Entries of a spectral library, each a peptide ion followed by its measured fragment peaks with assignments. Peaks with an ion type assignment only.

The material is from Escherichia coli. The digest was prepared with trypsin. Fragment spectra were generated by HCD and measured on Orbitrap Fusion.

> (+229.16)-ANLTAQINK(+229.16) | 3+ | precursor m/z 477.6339
145.097	22	int(TA-CO)
173.092	25	int(TA)
200.103	84	int(AQ)
273.219	31	a1
301.213	101	b1
376.282	390	y1
387.261	50	a2
415.256	694	b2
472.315	17	y2-H2O
473.298	139	y2-NH3
490.325	999	y2
500.345	214	a3
528.340	474	b3
585.398	34	y3-H2O
601.393	68	a4
603.409	397	y3
611.377	317	b4-H2O
629.388	473	b4
672.430	56	a5
682.414	71	b5-H2O
700.425	286	b5
714.440	157	y4-NH3
731.467	81	y4
785.477	28	y5-NH3
800.488	74	a6
802.504	47	y5
828.483	265	b6
Confidence in the match: 0.99

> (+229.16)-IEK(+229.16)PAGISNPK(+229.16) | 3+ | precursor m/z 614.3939
315.265	178	a1
343.260	215	b1
376.282	224	y1
415.287	373	b3++
472.303	308	b2
473.334	999	y2
499.332	214	b5++
527.843	374	b6++
584.385	214	b7++
584.886	228	b7++ isotope
587.377	144	y3
608.721	225	parent-NH3+++
609.053	299	parent-NH3+++ isotope
627.901	176	b8++
628.402	199	b8++ isotope
674.409	365	y4
684.922	347	b9++
685.426	460	b9++ isotope
749.959	143	y10++
750.461	243	y10++ isotope
829.567	130	b3
844.514	145	y6
1012.604	378	y8
1368.836	95	b9
1369.839	126	b9 isotope
Confidence in the match: 0.99

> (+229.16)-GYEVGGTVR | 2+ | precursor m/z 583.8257
136.076	62	Imm-Y
158.092	200	y1-NH3
173.128	62	int(TV-CO)
175.119	999	y1
201.123	69	int(TV)
257.161	227	y2-NH3
274.187	115	y2
315.166	53	int(VGGT)
358.208	58	y3-NH3
415.229	59	y4-NH3
422.266	188	a2
432.256	52	y4
450.261	229	b2
472.251	61	y5-NH3
489.277	169	y5
551.309	212	a3
574.820	352	parent-H2O++
579.304	915	b3
588.346	560	y6
650.377	105	a4
678.372	458	b4
717.388	186	y7
735.393	356	b5
764.419	58	a6
792.414	640	b6
865.467	374	a7
875.451	351	b7-H2O
880.451	179	y8
893.461	841	b7
964.538	69	a8
974.520	66	b8-H2O
992.529	121	b8
Confidence in the match: 0.99